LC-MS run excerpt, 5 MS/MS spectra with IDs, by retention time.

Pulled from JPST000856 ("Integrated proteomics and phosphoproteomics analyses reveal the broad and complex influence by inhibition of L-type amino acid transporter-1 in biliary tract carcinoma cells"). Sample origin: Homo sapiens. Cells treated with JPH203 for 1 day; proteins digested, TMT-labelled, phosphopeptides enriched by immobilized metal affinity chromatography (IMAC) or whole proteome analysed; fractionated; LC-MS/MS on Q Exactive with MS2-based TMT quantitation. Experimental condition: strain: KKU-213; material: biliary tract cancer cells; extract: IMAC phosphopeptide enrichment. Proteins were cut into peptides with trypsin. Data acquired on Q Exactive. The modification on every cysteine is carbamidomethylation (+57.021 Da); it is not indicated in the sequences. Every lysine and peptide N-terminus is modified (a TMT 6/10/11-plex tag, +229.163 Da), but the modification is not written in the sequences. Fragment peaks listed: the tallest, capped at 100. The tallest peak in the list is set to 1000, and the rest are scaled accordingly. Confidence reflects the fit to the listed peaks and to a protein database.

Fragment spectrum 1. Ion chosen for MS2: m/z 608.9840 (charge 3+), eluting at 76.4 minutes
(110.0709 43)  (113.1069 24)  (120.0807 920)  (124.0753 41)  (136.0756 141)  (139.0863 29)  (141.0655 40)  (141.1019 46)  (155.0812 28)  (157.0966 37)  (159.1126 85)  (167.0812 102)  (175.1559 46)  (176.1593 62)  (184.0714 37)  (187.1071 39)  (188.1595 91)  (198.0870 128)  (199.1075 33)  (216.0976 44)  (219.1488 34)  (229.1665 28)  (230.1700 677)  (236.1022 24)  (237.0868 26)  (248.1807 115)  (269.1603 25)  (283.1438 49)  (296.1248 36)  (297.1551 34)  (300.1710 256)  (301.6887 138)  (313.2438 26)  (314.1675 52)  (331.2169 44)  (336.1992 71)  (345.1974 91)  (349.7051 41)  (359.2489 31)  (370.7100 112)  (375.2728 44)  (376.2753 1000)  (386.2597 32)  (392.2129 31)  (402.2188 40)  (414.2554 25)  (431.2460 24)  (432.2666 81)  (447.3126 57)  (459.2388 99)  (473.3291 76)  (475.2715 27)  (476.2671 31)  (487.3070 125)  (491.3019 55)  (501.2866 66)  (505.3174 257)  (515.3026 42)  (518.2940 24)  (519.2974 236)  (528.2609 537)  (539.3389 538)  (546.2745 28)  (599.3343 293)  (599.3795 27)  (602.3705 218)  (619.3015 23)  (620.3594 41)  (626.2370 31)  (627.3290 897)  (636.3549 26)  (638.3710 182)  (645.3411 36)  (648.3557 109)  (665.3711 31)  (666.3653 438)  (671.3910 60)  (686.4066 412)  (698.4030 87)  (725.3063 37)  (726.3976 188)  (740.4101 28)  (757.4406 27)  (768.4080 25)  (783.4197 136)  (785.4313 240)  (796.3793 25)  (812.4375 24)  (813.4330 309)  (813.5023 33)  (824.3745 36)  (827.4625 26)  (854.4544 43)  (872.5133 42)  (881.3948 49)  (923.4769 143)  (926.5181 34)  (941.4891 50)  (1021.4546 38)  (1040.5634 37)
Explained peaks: 376.2753 is y1; 539.3389 is y2; 686.4066 is y3; 872.5133 is y5; 345.1974 is b1; 402.2188 is b2; 459.2388 is b3; 626.2370 is b4; 725.3063 is b5; 824.3745 is b6; 881.3948 is b7; 359.2489 is y1-NH3; 926.5181 is y6-NH3; 528.2609 is b4-H3PO4; 627.3290 is b5-H3PO4; 726.3976 is b6-H3PO4; 783.4197 is b7-H3PO4; 854.4544 is b8-H3PO4; 941.4891 is b9-H3PO4; 1021.4546 is b9-H2O; 1040.5634 is b10-H3PO4; 431.2460 is a3; 796.3793 is a6; 157.0966 is int. VG; 159.1126 is int. SV-CO; 187.1071 is int. SV; 198.0870 is int. GAS-H2O; 216.0976 is int. GAS; 120.0807 is F immonium; 136.0756 is Y immonium; 230.1700 is intact tag
Best match: DGGS[Phospho]VVGASVFYK selected as M+1
Estimated probability: 99%
Could also be: -
Molecular formula: C74[13C]8H129N16[15N]2O26P; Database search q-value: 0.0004; From protein: C-Jun-amino-terminal kinase-interacting protein 4 (SPAG9, O60271)

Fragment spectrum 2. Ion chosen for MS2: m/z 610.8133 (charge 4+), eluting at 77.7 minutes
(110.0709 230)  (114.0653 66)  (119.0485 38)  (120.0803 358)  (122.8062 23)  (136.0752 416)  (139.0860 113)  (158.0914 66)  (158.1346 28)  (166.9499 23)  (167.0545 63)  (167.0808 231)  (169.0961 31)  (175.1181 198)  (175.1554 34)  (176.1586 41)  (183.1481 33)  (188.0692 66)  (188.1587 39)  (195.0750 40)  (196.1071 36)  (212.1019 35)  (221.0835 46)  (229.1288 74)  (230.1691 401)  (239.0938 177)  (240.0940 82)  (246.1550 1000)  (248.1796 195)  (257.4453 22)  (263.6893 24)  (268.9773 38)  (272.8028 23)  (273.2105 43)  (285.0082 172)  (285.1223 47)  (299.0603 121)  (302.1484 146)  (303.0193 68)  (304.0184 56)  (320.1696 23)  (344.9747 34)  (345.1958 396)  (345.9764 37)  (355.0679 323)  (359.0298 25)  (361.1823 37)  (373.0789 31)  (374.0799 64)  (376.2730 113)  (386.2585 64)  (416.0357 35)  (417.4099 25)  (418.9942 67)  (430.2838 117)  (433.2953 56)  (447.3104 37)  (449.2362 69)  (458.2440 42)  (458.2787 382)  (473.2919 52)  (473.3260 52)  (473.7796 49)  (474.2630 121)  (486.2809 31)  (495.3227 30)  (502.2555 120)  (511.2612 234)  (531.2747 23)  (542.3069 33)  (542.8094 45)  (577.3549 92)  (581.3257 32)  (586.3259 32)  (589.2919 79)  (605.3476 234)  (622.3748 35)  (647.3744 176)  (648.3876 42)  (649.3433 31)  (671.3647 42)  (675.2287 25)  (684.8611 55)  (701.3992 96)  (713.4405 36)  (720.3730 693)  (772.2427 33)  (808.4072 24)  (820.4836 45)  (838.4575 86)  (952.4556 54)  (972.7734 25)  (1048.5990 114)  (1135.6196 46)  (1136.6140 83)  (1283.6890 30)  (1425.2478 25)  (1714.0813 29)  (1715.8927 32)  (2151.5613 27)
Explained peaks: 175.1181 is y1; 246.1550 is y2; 361.1823 is y3; 474.2630 is y4; 589.2919 is y5; 473.7796 is y6^2; 542.3069 is y7^2; 647.3744 is y9^2; 345.1958 is b1; 458.2787 is b2; 605.3476 is b3; 720.3730 is b4; 158.0914 is y1-NH3; 229.1288 is y2-NH3; 430.2838 is a2; 577.3549 is a3; 473.2919 is int. KN[Deamidated]; 495.3227 is int. HK; 701.3992 is int. KN[Deamidated]LD; 820.4836 is int. PLHKN[Deamidated]; 110.0709 is H immonium; 120.0803 is F immonium; 136.0752 is Y immonium; 230.1691 is intact tag; 542.8094 is y7^2 13C
Best match: DLFDY[Phospho]SPPLHKN[Deamidated]LDAR
Estimated probability: 90%
Could also be: -
Molecular formula: C102[13C]8H169N24[15N]2O34P; From protein: Bcl-2-associated transcription factor 1 (BCLAF1, Q9NYF8)

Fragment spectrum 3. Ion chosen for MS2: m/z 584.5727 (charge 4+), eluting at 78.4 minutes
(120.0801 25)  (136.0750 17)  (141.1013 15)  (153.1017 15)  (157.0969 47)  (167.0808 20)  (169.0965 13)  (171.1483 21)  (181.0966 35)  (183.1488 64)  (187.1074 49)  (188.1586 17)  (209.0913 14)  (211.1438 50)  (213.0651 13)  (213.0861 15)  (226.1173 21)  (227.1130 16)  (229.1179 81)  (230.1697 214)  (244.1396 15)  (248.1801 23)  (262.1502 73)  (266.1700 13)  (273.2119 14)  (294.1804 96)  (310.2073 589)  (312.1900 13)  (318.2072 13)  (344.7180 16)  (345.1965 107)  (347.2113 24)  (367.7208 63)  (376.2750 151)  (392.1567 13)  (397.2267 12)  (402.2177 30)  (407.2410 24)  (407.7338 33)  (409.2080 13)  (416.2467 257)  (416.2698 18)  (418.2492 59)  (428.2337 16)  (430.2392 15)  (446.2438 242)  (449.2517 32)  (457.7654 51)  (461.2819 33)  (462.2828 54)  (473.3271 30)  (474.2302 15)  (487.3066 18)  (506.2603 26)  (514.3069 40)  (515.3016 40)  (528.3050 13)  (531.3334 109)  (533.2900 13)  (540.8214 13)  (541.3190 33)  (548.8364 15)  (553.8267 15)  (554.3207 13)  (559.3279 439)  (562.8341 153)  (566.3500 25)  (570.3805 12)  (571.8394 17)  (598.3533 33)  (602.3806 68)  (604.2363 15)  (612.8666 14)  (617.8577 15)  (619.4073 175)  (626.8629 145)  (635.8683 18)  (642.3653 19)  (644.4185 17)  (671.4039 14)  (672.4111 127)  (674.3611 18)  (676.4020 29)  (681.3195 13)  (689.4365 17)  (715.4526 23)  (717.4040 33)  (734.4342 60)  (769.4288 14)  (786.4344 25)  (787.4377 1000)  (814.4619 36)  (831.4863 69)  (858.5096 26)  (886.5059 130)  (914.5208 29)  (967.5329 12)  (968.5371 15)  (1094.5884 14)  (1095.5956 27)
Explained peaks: 376.2750 is y1; 619.4073 is y3; 310.2073 is y3^2; 734.4342 is y4; 367.7208 is y4^2; 831.4863 is y5; 416.2467 is y5^2; 345.1965 is b1; 446.2438 is b2; 559.3279 is b3; 672.4111 is b4; 787.4377 is b5; 886.5059 is b6; 602.3806 is y3-NH3; 717.4040 is y4-NH3; 814.4619 is y5-NH3; 407.2410 is y5-H2O^2; 407.7338 is y5-NH3^2; 914.5208 is y6-H3PO4; 457.7654 is y6-H3PO4^2; 514.3069 is y7-H3PO4^2; 562.8341 is y8-H3PO4^2; 598.3533 is y9-H3PO4^2; 626.8629 is y10-H3PO4^2; 676.4020 is y11-H3PO4^2; 428.2337 is b2-H2O; 541.3190 is b3-H2O; 769.4288 is b5-H2O; 418.2492 is a2; 531.3334 is a3; 644.4185 is a4; 858.5096 is a6; 141.1013 is int. AP-CO; 157.0969 is int. VG; 169.0965 is int. AP; 183.1488 is int. PL-CO; 211.1438 is int. PL; 213.0861 is int. PN[Deamidated]; 226.1173 is int. GAP; 229.1179 is int. ID; 244.1396 is int. SR; 392.1567 is int. PLT[Phospho]; 604.2363 is int. PLT[Phospho]PN[Deamidated]; 230.1697 is intact tag
Best match: DTIIDVVGAPLT[Phospho]PN[Deamidated]SRK
Estimated probability: 90%
Could also be: -
Molecular formula: C94[13C]8H174N23[15N]2O34P; From protein: DNA methyltransferase 1-associated protein 1 (DMAP1, Q9NPF5)

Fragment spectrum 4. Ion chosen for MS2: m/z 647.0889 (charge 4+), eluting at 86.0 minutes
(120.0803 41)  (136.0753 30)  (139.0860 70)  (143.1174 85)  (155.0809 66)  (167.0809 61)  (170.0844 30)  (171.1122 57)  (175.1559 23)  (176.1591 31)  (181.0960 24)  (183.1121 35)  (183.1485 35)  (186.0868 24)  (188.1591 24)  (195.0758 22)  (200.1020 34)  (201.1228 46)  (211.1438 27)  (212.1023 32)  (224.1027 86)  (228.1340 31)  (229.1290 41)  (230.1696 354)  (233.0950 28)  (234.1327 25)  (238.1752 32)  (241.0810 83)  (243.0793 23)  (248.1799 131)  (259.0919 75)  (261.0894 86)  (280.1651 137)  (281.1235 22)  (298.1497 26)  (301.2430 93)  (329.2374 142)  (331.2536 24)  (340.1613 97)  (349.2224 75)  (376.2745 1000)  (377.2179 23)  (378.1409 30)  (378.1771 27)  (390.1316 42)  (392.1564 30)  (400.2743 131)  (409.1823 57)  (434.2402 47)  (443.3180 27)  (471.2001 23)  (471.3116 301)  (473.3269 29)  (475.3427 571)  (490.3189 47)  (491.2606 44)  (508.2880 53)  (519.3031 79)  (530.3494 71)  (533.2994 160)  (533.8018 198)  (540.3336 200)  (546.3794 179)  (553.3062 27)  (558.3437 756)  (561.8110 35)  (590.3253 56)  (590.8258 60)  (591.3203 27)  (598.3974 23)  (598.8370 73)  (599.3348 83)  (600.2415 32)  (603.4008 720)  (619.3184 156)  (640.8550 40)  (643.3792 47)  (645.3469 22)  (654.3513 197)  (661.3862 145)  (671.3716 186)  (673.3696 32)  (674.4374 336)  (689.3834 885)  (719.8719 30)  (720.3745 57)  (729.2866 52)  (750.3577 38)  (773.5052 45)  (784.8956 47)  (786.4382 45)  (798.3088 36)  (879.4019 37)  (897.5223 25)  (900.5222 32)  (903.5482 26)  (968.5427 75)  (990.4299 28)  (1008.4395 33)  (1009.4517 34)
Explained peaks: 376.2745 is y1; 475.3427 is y2; 238.1752 is y2^2; 546.3794 is y3; 603.4008 is y4; 674.4374 is y5; 773.5052 is y6; 329.2374 is b1; 400.2743 is b2; 471.3116 is b3; 558.3437 is b4; 689.3834 is b5; 786.4382 is b6; 540.3336 is b4-H2O; 671.3716 is b5-H2O; 968.5427 is b8-H3PO4; 301.2430 is a1; 443.3180 is a3; 530.3494 is a4; 661.3862 is a5; 143.1174 is int. VA-CO; 155.0809 is int. PG; 171.1122 is int. VA; 183.1485 is int. PL-CO; 186.0868 is int. GQ; 200.1020 is int. AGA; 211.1438 is int. PL; 212.1023 is int. PGG; 228.1340 is int. VAG; 241.0810 is int. EE-H2O; 259.0919 is int. EE; 340.1613 is int. PGGQ; 378.1409 is int. PLS[Phospho]; 230.1696 is intact tag
Best match: VAASMPLS[Phospho]PGGQM[Oxidation]EEVAGAVK selected as M+2
Estimated probability: 98%
Could also be: -
Molecular formula: C102[13C]8H186N25[15N]2O37PS2; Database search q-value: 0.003; From protein: Histone-lysine N-methyltransferase 2B (KMT2B, Q9UMN6)

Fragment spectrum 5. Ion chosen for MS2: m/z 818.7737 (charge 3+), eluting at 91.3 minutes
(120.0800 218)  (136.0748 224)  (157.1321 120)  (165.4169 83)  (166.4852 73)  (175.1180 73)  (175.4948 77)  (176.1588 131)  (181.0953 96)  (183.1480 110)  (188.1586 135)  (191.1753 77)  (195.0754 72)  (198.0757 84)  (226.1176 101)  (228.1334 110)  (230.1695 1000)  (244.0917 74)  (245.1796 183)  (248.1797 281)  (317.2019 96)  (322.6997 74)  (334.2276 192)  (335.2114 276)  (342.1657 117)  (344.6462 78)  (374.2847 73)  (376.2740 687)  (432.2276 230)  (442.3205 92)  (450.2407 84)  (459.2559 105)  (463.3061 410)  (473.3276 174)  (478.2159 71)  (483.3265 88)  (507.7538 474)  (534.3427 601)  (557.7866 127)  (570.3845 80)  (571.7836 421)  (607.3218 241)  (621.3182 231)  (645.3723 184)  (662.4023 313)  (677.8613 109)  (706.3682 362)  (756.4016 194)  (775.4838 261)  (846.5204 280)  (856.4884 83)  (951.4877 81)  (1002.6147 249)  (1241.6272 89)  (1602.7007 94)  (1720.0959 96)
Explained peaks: 376.2740 is y1; 463.3061 is y2; 534.3427 is y3; 662.4023 is y4; 775.4838 is y5; 846.5204 is y6; 1002.6147 is y8; 317.2019 is b1; 432.2276 is b2; 645.3723 is y4-NH3; 322.6997 is y4-H2O^2; 450.2407 is b6-H3PO4^2; 507.7538 is b7-H3PO4^2; 571.7836 is b8-H3PO4^2; 1241.6272 is b9-H3PO4; 621.3182 is b9-H3PO4^2; 677.8613 is b10-H3PO4^2; 706.3682 is b11-H3PO4^2; 228.1334 is int. QV; 244.0917 is int. DQ; 230.1695 is intact tag
Best match: SN[Deamidated]S[Phospho]RLEDQVIGVALQASK
Estimated probability: 90%
Could also be: -
Molecular formula: C96[13C]8H179N26[15N]2O37P; From protein: Glutamine and serine-rich protein 1 (QSER1, Q2KHR3)